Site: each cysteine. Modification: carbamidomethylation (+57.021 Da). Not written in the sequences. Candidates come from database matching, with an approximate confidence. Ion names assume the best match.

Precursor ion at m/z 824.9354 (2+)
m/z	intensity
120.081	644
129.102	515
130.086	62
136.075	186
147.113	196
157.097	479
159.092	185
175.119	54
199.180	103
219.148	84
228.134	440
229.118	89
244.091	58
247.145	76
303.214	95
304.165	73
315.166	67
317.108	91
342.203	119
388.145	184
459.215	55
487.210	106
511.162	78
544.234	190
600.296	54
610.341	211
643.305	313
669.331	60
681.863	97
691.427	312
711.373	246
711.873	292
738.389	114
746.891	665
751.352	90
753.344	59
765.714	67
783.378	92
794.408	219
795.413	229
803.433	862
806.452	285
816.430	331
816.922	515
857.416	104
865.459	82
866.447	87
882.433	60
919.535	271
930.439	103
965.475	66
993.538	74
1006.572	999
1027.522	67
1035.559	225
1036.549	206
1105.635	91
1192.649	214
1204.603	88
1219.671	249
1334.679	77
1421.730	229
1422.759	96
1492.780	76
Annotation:
120.081  Imm-F
129.102  a1
130.086  y1-NH3
147.113  y1
157.097  b1
228.134  b2
229.118  internal ID
244.091  internal DQ
303.214  y2
315.166  b3
317.108  internal SDN
388.145  internal ASDN
544.234  b5
610.341  y10(2+)
643.305  b6
691.427  y5
711.373  y12(2+)
711.873  y12(2+) 13C
746.891  y13(2+)
806.452  y6
816.430  precursor-NH3(2+)
919.535  y7
1006.572  y8
1105.635  y9
1219.671  y10
1421.730  y12
1492.780  y13
Possible identities:
* (carb)-LASDNVSIDQFLRK (high, 99%)
Mods: carbamylation on the N-terminus; Chemical formula: C71H117N21O24; Calculated mass: 1647.8580 Da; Share of listed intensity explained: 60%; Bonds covered: 11 of 13; Protein's organism: Homo sapiens; Precursor neutral mass: 1647.856 Da; Order not shown by the fragments: Q10-L12

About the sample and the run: Sample organism: Homo sapiens. The peptides result from digestion with trypsin. Fragmented using HCD.